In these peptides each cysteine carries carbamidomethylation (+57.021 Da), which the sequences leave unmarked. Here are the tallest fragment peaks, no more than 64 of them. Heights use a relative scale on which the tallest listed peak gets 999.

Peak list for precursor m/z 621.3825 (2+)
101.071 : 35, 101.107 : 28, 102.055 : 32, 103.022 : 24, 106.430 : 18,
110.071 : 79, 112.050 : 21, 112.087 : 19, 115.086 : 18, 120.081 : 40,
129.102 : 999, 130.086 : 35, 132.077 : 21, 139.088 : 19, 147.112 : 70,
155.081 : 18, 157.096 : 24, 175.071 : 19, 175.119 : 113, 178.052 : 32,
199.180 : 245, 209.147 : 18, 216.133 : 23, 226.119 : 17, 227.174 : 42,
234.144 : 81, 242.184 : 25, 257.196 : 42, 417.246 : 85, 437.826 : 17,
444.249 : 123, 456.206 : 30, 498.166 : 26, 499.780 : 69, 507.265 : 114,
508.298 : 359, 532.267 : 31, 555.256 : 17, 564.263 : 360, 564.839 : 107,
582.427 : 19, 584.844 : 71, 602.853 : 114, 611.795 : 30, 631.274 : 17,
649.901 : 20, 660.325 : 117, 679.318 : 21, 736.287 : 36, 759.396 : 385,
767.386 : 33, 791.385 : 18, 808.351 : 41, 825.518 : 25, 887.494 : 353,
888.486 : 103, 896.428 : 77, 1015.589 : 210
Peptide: IIKKVQDLER
Confidence: 0.99
Alternatives: none
Modified residues: none
Formula: C55H100N16O16
Error: +0.1 ppm
Cleavages seen: 8 of 9
Protein match: Angiotensin-converting enzyme (ACE, P12821)
Location: 720-729
Taxon: Homo sapiens
Measured neutral mass: 1240.750 Da
Residues whose order the peaks leave open: L8-E9
Peak annotations:
101.071 → immonium Q
101.107 → immonium K
102.055 → immonium E
112.087 → immonium R-NH3
175.119 → y1
199.180 → a2
227.174 → b2
242.184 → int IK
257.196 → int KK
417.246 → y3
444.249 → y7^2+
499.780 → y8-NH3^2+
508.298 → y8^2+
532.267 → y4
564.839 → y9^2+
582.427 → b5
660.325 → y5
759.396 → y6
825.518 → b7
887.494 → y7
1015.589 → y8

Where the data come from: The biological source of the sample is Homo sapiens. The sample: material: ejaculated spermatozoa. Peptides were produced with trypsin as the protease. For these spectra the fragmentation method was HCD.